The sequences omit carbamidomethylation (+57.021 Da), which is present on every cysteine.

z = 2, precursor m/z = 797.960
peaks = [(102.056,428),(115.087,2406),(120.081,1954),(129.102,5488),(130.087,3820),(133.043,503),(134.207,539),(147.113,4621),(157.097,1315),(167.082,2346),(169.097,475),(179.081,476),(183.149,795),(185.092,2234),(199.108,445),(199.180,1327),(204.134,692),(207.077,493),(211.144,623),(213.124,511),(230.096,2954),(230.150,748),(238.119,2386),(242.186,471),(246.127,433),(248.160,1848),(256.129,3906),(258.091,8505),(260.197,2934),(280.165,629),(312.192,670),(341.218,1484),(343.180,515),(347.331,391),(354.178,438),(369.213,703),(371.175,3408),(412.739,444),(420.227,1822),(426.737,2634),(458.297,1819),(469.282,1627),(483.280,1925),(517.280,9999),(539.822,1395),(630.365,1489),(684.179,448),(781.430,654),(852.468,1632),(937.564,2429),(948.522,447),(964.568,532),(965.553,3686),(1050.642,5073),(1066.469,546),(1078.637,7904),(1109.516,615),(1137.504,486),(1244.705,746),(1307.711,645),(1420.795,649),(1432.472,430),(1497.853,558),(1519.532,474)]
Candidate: PSAIQQRAILPCIK [about even, 50%]; PSAIQQRAIIPCIK [about even, 50%]
Mass alone cannot separate the I and L versions.
Marked peaks, taking the likeliest candidate:
- y4, 517.280
- internal-PC, 258.091
- b10, 1078.637
- y1-H2O, 129.102
- a10, 1050.642
- y1, 147.113
- b3, 256.129
- y1-NH3, 130.087
- b9, 965.553
- internal-LPC, 371.175
- internal-PC-CO, 230.096
- y2, 260.197
- b8^2, 426.737
- a9, 937.564
- b3-H2O, 238.119
- b2-H2O, 167.082
- b2, 185.092
- b9^2, 483.280
- y3, 420.227
- b8, 852.468
- y5, 630.365
- a4, 341.218
- b10^2, 539.822
- a2, 157.097
- internal-LP-CO, 183.149
- b4, 369.213
- b7, 781.430
- internal-LP, 211.144
- y13, 1497.853
- immonium C(cam), 133.043
- y2-H2O, 242.186
- b9-NH3, 948.522

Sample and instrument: Organism of origin: Mus musculus. Sample details: fraction: SAX fraction pH 11. Digested with trypsin. Fragmentation method: HCD.